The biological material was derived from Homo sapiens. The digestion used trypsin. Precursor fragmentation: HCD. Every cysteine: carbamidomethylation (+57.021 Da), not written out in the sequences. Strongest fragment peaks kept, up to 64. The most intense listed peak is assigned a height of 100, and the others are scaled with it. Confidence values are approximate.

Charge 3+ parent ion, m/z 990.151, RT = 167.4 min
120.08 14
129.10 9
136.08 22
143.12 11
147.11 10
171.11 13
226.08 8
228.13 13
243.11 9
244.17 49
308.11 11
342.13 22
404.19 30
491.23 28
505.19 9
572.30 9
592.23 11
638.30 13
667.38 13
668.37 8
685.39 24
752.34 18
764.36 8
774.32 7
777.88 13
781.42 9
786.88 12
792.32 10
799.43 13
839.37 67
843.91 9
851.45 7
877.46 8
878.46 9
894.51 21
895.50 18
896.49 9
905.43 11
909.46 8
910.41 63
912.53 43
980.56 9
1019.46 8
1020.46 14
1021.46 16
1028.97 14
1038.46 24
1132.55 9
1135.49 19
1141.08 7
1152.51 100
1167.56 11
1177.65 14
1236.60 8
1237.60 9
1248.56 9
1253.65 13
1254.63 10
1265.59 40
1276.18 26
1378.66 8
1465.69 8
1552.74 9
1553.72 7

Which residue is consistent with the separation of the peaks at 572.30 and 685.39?
A residue mass of 113.08, that of leucine or isoleucine (L/I), matches the observed gap of 113.09.

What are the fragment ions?
m/z 147.11: y1
m/z 244.17: y2
m/z 404.19: y3
m/z 491.23: y4
m/z 638.30: y5
m/z 752.34: y6
m/z 839.37: y7
m/z 910.41: y8
m/z 1038.46: y9
m/z 1152.51: y10
m/z 1265.59: y11
m/z 1378.66: y12
m/z 1465.69: y13
m/z 1552.74: y14
m/z 1028.97: y18++
m/z 572.30: b5
m/z 685.39: b6
m/z 799.43: b7
m/z 912.53: b8
m/z 1253.65: b11
m/z 129.10: y1-H2O
m/z 1020.46: y9-H2O
m/z 1135.49: y10-NH3
m/z 1248.56: y11-NH3
m/z 667.38: b6-H2O
m/z 668.37: b6-NH3
m/z 781.42: b7-H2O
m/z 894.51: b8-H2O
m/z 895.50: b8-NH3
m/z 1236.60: b11-NH3
m/z 786.88: b14-H2O++
m/z 843.91: b15-NH3++
m/z 228.13: internal IN
m/z 243.11: internal NQ
m/z 342.13: internal PED
m/z 505.19: internal PEDY
m/z 592.23: internal PEDYS
m/z 120.08: imm F
m/z 136.08: imm Y
m/z 1021.46: y9-H2O isotope
m/z 1237.60: b11-NH3 isotope

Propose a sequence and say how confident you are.
ESNKLINLPEDYSSLINQASNFSCPK
Match confidence: 99%

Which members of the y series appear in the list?
y1, y2, y3, y4, y5, y6, y7, y8, y9, y10, y11, y12, y13, y14 and y18.

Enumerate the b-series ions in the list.
b5, b6, b7, b8 and b11.

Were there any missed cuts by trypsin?
1 (after K4).

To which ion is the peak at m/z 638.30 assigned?
The ion observed at m/z 638.30 is y5. It represents the last 5 residues (FSCPK), charge 1+.